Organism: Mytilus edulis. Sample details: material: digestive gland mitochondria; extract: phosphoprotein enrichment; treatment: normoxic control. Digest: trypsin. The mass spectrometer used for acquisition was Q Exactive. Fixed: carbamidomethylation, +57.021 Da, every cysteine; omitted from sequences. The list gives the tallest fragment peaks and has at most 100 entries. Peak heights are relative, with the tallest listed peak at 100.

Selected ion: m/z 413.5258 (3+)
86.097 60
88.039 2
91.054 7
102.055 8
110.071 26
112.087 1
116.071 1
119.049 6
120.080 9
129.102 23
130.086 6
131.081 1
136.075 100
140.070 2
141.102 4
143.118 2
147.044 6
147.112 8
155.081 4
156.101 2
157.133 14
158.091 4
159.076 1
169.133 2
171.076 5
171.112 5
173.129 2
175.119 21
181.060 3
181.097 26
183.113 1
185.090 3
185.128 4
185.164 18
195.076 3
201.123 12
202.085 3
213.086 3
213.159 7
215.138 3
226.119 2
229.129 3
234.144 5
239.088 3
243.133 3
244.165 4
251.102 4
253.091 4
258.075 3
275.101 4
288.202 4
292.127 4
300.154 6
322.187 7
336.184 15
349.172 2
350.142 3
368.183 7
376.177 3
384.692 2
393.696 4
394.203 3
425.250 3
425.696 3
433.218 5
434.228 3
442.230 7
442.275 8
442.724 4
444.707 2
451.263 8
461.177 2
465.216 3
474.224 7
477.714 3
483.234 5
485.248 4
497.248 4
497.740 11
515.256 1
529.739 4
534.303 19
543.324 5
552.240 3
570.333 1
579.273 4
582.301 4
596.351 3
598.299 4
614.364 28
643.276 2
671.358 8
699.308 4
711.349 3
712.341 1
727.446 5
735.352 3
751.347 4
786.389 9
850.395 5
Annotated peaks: {"y1+ +R": 175.119, "y2+ +L": 288.202, "y3+ +Y": 451.263, "y4+ +M[Oxidation]": 598.299, "y5+ +H": 735.352, "y5++": 368.183, "y6+ +D": 850.395, "y6++": 425.696, "y7++ +P": 474.224, "b2+ +YQ": 292.127, "y1-NH3+": 158.091, "y4-CH4SO+": 534.303, "y5-CH4SO+": 671.358, "y5-CH4SO++": 336.184, "y6-CH4SO+": 786.389, "y6-CH4SO++": 393.696, "y7-H2O++": 465.216, "y8-NH3++": 529.739, "b2-NH3+": 275.101, "imm(L/I)": 86.097, "imm(D)": 88.039, "imm(H)": 110.071, "imm(R-NH3)": 112.087, "imm(Y)": 136.075}
First choice: YQPDHM[Oxidation]YLR (confidence 0.99)
PTMs: oxidation on M6; Molecular formula: C55H79N15O16S; Error: +0.5 ppm; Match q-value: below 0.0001; Protein: Anion exchange protein (MEDL_18533, A0A8S3R493); Protein's organism: Mytilus edulis; Measured neutral mass: 1237.556 Da; Order not shown by the fragments: Y1-Q2
Looks chimeric with: VLATPAVR/2 at m/z 413.76, with b2+ 213.159, y4+ 442.275, y5+ 543.324, y6+ 614.364, y7+ 727.446